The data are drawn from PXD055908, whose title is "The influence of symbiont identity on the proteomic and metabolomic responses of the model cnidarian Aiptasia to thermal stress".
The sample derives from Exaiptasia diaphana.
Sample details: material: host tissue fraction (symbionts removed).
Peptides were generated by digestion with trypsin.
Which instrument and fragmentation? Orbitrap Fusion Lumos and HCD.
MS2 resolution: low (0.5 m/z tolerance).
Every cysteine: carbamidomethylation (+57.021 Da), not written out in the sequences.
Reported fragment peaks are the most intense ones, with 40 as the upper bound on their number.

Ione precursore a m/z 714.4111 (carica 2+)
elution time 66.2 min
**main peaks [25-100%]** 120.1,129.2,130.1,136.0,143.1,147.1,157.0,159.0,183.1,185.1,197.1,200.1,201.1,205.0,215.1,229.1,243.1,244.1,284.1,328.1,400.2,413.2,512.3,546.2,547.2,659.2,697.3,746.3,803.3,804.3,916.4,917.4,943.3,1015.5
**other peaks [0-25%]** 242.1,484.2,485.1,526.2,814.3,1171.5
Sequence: ALVEVLGSLPSNTK
Match probability: 99%
Mods: none | Chemical formula: C63H110N16O21 | Mass error: +3.2 ppm | Matched intensity: 49% | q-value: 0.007 | Protein match: hydroxyacylglutathione hydrolase (A0A913Y3I7) | Observed mass: 1426.808 Da
Interpreted peaks:
y5 546.2
y8 803.3
y9 916.4
b2 185.1
b4 413.2
y5 iso1 547.2
y7 746.3
b3 284.1
y8 iso1 804.3
y1 147.1
y9 iso1 917.4
y10 1015.5
b5 512.3
a2 157.0
y6 659.2
a5 484.2